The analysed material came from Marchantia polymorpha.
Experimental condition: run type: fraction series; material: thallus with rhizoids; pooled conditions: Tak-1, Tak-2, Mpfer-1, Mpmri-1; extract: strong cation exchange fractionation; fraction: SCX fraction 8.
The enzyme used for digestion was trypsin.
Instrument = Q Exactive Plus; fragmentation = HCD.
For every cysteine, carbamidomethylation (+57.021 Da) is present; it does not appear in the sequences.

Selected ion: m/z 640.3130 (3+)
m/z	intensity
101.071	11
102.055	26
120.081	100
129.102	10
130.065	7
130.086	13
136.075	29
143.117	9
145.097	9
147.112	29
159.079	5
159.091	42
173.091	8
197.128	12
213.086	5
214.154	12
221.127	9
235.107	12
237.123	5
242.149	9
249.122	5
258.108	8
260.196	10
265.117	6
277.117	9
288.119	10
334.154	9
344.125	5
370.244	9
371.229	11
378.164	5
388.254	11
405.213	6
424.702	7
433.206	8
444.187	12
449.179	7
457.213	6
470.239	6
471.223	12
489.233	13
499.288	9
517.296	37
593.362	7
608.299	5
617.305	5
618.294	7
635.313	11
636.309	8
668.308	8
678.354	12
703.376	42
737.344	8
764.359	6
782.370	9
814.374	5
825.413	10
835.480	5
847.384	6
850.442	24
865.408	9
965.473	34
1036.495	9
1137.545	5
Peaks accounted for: 147.112 y1, 260.196 y2, 388.254 y3, 517.296 y4, 703.376 y5, 850.442 y6, 965.473 y7, 1137.545 y9, 242.149 b2, 405.213 b3, 782.370 b6, 129.102 y1-H2O, 130.086 y1-NH3, 370.244 y3-H2O, 371.229 y3-NH3, 499.288 y4-H2O, 489.233 b4-NH3, 635.313 b5-H2O, 764.359 b6-H2O, 865.408 b7-H2O, 101.071 a1, 214.154 a2, 145.097 internal-TA-CO, 173.091 internal-TA, 221.127 internal-TF-CO, 237.123 internal-YT-CO, 249.122 internal-TF, 258.108 internal-EQ, 265.117 internal-YT, 277.117 internal-FE, 288.119 internal-TAD, 334.154 internal-FW, 378.164 internal-TFE, 444.187 internal-WEQ, 449.179 internal-DFW, 102.055 imm E, 120.081 imm F, 136.075 imm Y, 159.091 imm W
Peptide: QLYTFETADFWEQIK
Conf.: very strong, 99%
Modified residues: none
Calculated monoisotopic mass: 1917.9149 Da
Intensity explained: 77%
Bond coverage: 10 of 14
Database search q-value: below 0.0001
Order taken from the database: Q1-L2, T4-E6, T7-A8